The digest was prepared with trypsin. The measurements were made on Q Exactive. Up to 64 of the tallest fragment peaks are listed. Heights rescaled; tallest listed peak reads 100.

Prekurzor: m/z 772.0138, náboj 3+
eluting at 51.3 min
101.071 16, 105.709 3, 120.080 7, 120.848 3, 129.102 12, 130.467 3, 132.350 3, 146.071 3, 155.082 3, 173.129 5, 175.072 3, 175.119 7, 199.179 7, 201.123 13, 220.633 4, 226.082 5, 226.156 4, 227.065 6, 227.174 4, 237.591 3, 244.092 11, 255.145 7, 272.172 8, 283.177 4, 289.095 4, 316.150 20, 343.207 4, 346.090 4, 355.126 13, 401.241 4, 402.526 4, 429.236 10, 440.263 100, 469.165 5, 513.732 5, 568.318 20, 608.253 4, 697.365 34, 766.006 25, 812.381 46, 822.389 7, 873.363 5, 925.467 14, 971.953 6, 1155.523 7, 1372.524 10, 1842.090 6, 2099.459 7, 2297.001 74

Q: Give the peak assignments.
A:
440.263  y4
812.381  y7
697.365  y6
766.006  precursor-H2O+++
568.318  y5
101.071  a1
925.467  y8
355.126  b3-NH3
244.092  b2
1372.524  b12-NH3
272.172  y2
175.119  y1
120.080  imm F
255.145  y2-NH3
1155.523  y10
971.953  y17++
227.065  b2-NH3
513.732  b9-H2O++
469.165  b4-H2O
226.082  b2-H2O
343.207  y3
346.090  int. DDD
220.633  y4++
226.156  int. PK
283.177  int. GPK
155.082  int. GP

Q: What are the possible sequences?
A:
  QDQDQGPKFDDDLDEQPAPR: 99%

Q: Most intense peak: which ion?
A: The signal at m/z 440.263 is annotated y4: the last 4 residues (PAPR), charge 1+.